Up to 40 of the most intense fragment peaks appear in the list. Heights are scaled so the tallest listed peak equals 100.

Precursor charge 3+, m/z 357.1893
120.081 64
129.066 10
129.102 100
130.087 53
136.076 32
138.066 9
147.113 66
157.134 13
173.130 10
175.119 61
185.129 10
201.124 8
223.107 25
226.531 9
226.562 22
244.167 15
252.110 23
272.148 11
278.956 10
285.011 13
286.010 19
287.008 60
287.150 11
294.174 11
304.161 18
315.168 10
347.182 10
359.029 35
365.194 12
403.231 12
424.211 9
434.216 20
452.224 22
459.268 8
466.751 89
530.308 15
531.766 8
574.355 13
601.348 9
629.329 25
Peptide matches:
  HFRPEVER: secure
Chemical formula: C47H72N16O13 | Precursor error: -0.4 ppm | Intensity explained: 29% | Bond coverage: 5 of 7 | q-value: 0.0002 | Neutral mass: 1068.546 Da | Order taken from the database: F2-R3, P4-E5
What each peak is:
120.081 64 imm(F)
129.066 10 ?
129.102 100 ?
130.087 53 ?
136.076 32 ?
138.066 9 ?
147.113 66 ?
157.134 13 ?
173.130 10 ?
175.119 61 y1
185.129 10 ?
201.124 8 ?
223.107 25 ?
226.531 9 ?
226.562 22 ?
244.167 15 ?
252.110 23 ?
272.148 11 ?
278.956 10 ?
285.011 13 ?
286.010 19 ?
287.008 60 ?
287.150 11 ?
294.174 11 ?
304.161 18 y2
315.168 10 y5 2+
347.182 10 ?
359.029 35 ?
365.194 12 ?
403.231 12 y3
424.211 9 b3-NH3
434.216 20 ?
452.224 22 ?
459.268 8 ?
466.751 89 y7 2+
530.308 15 ?
531.766 8 ?
574.355 13 ?
601.348 9 ?
629.329 25 y5

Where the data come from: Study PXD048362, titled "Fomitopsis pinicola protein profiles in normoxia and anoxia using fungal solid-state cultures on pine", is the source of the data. This one is from Fomitopsis pinicola. Digest: trypsin. The instrument in this experiment was Orbitrap Exploris 480.